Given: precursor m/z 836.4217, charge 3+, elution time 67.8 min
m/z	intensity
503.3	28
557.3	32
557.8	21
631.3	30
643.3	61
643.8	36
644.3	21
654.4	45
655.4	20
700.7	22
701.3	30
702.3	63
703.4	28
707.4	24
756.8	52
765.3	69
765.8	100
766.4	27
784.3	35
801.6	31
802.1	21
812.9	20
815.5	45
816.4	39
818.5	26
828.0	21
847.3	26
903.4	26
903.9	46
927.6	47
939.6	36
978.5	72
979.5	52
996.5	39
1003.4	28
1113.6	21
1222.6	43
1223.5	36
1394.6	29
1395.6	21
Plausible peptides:
1) [TMTpro]-HLVC[Carbamidomethyl]LGEGDDEYLAQQSIR, confident
Chemical formula: C101[13C]7H172N28[15N]2O36S | Theoretical neutral mass: 2506.2447 Da | Precursor error: -0.6 ppm | Intensity explained: 61% | Cleavages seen: 9 of 18 | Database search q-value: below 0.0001 | From protein: Desferrioxamine E biosynthesis protein DesD, Siderophore synthetase superfamily, group C, Siderophore synthetase component, ligase (KY5_2924, A0A291Q8I5) | Position in protein: 257-275 | Order taken from the database: H1-V3, C4-E7, G8-D9, Q16-R19
Matched peaks:
503.3	28	y4
557.3	32	b7^2+
557.8	21	?
631.3	30	y5
643.3	61	b9^2+
643.8	36	?
644.3	21	?
654.4	45	b3
655.4	20	b3 isotope
700.7	22	?
701.3	30	b10^2+
702.3	63	y6
703.4	28	y6 isotope
707.4	24	?
756.8	52	?
765.3	69	?
765.8	100	b11^2+
766.4	27	?
784.3	35	?
801.6	31	?
802.1	21	?
812.9	20	?
815.5	45	y7
816.4	39	?
818.5	26	?
828.0	21	?
847.3	26	y15^2+ or b12^2+
903.4	26	?
903.9	46	b13^2+
927.6	47	y16^2+ or b5
939.6	36	?
978.5	72	y8
979.5	52	y8 isotope
996.5	39	?
1003.4	28	b15^2+
1113.6	21	b7
1222.6	43	y10
1223.5	36	y10 isotope
1394.6	29	y12
1395.6	21	y12 isotope

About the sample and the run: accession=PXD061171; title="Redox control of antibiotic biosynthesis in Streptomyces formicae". This one is from Streptomyces formicae. Sample details: material: whole-cell biomass; medium: SFM agar; time: 5 days growth. Enzyme used for proteolysis: trypsin. Instrument = Orbitrap Eclipse; fragmentation = CID. Fragments were measured at unit resolution, so match them within 0.5 m/z.